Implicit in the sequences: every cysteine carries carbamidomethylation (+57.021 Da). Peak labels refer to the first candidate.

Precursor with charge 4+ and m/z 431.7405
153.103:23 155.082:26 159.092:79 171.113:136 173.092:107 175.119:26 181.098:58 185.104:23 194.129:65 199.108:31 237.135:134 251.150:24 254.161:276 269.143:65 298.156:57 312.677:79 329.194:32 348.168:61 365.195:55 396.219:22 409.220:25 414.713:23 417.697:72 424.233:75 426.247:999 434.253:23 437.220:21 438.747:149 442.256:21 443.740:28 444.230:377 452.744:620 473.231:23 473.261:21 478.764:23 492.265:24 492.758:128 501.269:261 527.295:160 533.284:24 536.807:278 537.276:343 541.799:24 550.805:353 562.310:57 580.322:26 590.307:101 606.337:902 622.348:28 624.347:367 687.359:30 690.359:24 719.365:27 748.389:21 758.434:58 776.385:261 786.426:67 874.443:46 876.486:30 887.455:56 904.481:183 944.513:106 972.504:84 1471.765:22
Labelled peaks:
* 173.092 = y2
* 329.194 = y3
* 426.247 = y4
* 527.295 = y5
* 624.347 = y6
* 312.677 = y6++
* 424.233 = b6++
* 904.481 = b7
* 452.744 = b7++
* 501.269 = b8++
* 550.805 = b9++
* 155.082 = y2-H2O
* 409.220 = y4-NH3
* 606.337 = y6-H2O
* 298.156 = b2-NH3
* 887.455 = b7-NH3
* 443.740 = b7-H2O++
* 444.230 = b7-NH3++
* 492.265 = b8-H2O++
* 492.758 = b8-NH3++
* 541.799 = b9-H2O++
* 876.486 = a7
* 171.113 = internal-PT-CO
* 181.098 = internal-PT-H2O
* 199.108 = internal-PT
* 254.161 = internal-PR
* 442.256 = internal-WVR
* 533.284 = internal-VRYN
* 159.092 = immonium W
Call: KWVRYNGPVPTPRPG
Conf.: very strong
Modifications: none | Formula: C80H122N24O19 | Monoisotopic mass: 1722.9318 Da | Intensity explained: 70% | Source protein: Semaphorin-4D (Sema4d, O09126) | Order not fixed by the main ion series: K1-N6, P14-G15

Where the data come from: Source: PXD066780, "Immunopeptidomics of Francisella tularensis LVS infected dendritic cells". The peptides under study were measured in the absence of a protease digestion step. Source instrument: Q Exactive.